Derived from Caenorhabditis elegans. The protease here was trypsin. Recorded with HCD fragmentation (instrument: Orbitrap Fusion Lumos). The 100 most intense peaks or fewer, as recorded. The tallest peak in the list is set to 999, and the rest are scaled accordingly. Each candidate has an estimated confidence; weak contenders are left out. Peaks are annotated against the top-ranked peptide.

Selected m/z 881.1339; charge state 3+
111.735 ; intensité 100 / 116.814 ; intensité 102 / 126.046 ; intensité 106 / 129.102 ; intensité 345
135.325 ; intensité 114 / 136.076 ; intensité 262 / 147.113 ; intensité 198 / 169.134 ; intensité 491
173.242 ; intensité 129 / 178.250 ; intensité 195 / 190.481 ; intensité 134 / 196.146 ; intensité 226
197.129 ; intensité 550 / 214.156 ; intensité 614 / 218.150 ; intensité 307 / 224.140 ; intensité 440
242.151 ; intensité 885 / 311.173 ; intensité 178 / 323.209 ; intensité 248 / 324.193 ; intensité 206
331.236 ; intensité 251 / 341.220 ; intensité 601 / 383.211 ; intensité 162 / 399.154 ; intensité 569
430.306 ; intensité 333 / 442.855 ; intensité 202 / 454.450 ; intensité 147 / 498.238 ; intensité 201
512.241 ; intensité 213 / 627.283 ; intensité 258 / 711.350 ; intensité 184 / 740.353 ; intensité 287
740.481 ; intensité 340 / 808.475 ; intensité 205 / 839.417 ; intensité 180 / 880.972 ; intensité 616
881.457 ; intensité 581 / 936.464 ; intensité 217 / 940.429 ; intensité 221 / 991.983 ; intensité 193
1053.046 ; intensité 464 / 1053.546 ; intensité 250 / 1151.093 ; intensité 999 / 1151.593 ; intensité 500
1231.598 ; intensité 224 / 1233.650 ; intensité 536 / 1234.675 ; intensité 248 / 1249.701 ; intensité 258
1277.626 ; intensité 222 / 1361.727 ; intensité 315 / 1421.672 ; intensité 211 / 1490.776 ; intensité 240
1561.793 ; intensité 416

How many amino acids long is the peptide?
Length: 23 residues.

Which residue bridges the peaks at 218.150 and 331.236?
Gap of 113.086 observed, consistent with residue mass 113.084 for leucine or isoleucine (L/I).

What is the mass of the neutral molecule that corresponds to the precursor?
Computed: 2640.380 Da. Method: (m/z − 1.00728) × 3.

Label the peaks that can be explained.
| m/z | ion |
|---|---|
| 147.11 | y1 +K |
| 218.15 | y2 +A |
| 331.24 | y3 +I |
| 430.31 | y4 +V |
| 740.48 | y7 +PNV |
| 1233.65 | y11 |
| 1361.73 | y12 +K |
| 1490.78 | y13 +E |
| 1053.05 | y18^2 |
| 1151.09 | y20^2 +PV |
| 242.15 | b2 +QL |
| 341.22 | b3 +V |
| 129.10 | y1-H2O |
| 224.14 | b2-H2O |
| 323.21 | b3-H2O |
| 324.19 | b3-NH3 |
| 214.16 | a2 |
| 169.13 | internal VP-CO |
| 197.13 | internal VP |
| 311.17 | internal PNV |
| 383.21 | internal PVW |
| 498.24 | internal PVWD |
| 627.28 | internal PVWDE |
| 136.08 | imm Y |
| 1053.55 | y18^2 M+1 |
| 1151.59 | y20^2 M+1 |

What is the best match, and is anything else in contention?
QLVPVWDELAEKYESNPNVVIAK (confidence 0.99)

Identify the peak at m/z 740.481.
The peak at m/z 740.481 comes from y7, that is, the last 7 residues (PNVVIAK), charge 1+.